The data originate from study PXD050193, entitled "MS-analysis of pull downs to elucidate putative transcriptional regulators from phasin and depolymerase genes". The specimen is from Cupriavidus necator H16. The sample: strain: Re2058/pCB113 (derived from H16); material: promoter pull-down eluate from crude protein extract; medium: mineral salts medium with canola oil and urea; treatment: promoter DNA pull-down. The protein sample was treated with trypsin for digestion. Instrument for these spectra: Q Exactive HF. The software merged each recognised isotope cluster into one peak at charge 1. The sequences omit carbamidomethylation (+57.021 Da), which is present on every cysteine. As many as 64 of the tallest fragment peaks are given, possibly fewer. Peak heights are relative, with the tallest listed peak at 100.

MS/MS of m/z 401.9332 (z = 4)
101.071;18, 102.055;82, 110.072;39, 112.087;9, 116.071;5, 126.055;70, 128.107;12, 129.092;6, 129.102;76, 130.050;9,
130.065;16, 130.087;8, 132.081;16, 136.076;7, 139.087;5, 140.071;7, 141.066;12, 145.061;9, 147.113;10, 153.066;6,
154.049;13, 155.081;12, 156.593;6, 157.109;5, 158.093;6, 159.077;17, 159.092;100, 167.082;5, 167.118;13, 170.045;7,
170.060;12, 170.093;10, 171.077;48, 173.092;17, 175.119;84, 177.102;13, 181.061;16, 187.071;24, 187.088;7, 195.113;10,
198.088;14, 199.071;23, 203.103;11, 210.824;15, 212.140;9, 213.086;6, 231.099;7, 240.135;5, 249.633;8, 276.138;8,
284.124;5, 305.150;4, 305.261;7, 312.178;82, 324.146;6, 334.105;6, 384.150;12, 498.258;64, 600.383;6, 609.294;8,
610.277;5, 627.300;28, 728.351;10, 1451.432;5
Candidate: QSGEM[+15.9949]KEATEWHR
ID confidence: 0.90
PTMs: oxidation on M5
Error: -0.8 ppm
Bonds covered: 5 of 12
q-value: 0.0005
Residues whose order the peaks leave open: Q1-A8
Marked peaks: a1 101.071, imm E 102.055, imm H 110.072, imm R-NH3 112.087, internal-SG 145.061, internal-AT-H2O 155.081, y2^2 156.593, y1-H2O 157.109, y1-NH3 158.093, internal-GE-CO 159.077, imm W 159.092, internal-AT 173.092, y1 175.119, internal-GE 187.071, b2-H2O 198.088, b2-NH3 199.071, internal-TE-CO 203.103, internal-TE-H2O 213.086, internal-TE 231.099, y3^2 249.633, internal-M[+15.9949]K 276.138, y4-H2O^2 305.150, y2 312.178, internal-WH 324.146, internal-GEM[+15.9949] 334.105, b4-H2O 384.150, y3 498.258, y4-H2O 609.294, y4-NH3 610.277, y4 627.300, y5 728.351